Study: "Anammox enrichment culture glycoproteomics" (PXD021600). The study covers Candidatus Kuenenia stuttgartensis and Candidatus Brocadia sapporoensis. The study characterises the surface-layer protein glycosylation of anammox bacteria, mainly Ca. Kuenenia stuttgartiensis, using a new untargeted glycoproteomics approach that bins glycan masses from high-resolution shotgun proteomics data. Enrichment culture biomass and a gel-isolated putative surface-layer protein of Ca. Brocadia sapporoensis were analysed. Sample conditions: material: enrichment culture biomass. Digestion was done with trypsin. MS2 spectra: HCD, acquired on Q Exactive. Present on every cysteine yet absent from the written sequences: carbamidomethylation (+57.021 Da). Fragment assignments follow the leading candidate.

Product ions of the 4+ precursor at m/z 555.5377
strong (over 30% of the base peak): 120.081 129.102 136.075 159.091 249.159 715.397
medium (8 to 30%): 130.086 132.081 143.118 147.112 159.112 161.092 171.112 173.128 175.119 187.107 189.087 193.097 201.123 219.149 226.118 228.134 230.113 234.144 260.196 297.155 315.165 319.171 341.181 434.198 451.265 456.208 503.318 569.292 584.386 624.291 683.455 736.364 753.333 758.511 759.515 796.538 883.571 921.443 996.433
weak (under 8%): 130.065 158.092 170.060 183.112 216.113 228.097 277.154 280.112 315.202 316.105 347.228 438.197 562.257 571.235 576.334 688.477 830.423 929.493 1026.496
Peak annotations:
ion	m/z
y1 +K	147.112
y2 +I	260.196
y4 +KD	503.318
y6 +PD	715.397
y7 +D	830.423
y8 +V	929.493
b2 +VS	187.107
y1-H2O	129.102
y1-NH3	130.086
a2	159.112
internal-PDK	341.181
internal-DPDK	456.208
internal-PDKDI	569.292
Imm-F	120.081
Candidate peptides:
  VSSLTNHFGSIFVDPDKDIK	good
Molecular formula: C100H155N25O32; Precursor mass error: -2.4 ppm; Matched intensity: 31%; Cleavages seen: 7 of 19; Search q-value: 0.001; Observed mass: 2218.122 Da; Residues the ladder does not order: V1-S2, S3-F12, P15-D16, K17-D18